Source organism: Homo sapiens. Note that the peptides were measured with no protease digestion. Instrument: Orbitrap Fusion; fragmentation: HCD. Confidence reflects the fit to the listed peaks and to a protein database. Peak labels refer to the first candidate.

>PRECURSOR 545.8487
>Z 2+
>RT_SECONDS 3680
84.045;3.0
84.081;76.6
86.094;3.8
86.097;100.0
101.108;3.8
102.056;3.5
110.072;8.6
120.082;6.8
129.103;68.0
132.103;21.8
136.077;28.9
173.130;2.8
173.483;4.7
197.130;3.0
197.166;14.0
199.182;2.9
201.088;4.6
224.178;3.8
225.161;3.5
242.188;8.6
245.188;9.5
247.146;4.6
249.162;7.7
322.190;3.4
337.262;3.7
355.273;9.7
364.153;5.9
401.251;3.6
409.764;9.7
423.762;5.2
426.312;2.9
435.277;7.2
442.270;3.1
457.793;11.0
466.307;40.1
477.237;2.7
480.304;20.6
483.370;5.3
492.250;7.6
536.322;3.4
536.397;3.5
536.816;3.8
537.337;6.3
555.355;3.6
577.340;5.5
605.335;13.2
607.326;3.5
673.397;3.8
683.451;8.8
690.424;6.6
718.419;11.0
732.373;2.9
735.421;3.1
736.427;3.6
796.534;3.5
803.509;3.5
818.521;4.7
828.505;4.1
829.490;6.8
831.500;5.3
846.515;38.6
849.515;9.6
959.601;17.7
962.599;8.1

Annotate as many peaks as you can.
132.103 (y1 +L); 245.188 (y2 +I); 736.427 (y6); 849.515 (y7 +L); 962.599 (y8 +L); 242.188 (b2 +KL); 355.273 (b3 +L); 483.370 (b4 +K); 683.451 (b6 +AE); 846.515 (b7 +Y); 423.762 (b7(2+)); 959.601 (b8 +I); 480.304 (b8(2+)); 718.419 (y6-H2O); 831.500 (y7-H2O); 224.178 (b2-H2O); 225.161 (b2-NH3); 337.262 (b3-H2O); 536.397 (b5-H2O); 828.505 (b7-H2O); 829.490 (b7-NH3); 101.108 (a1); 818.521 (a7); 537.337 (prec-NH3(2+)); 201.088 (int AE); 364.153 (int AEY); 426.312 (int LLKA); 442.270 (int LKAE); 477.237 (int AEYI); 492.250 (int KAEY); 84.045 (Imm-E-H2O); 84.081 (Imm-K-NH3); 86.097 (Imm-L/I); 102.056 (Imm-E); 136.077 (Imm-Y)

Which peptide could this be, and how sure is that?
  KLLKAEYIL - high, 99%

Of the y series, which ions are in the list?
y1, y2, y6, y7 and y8.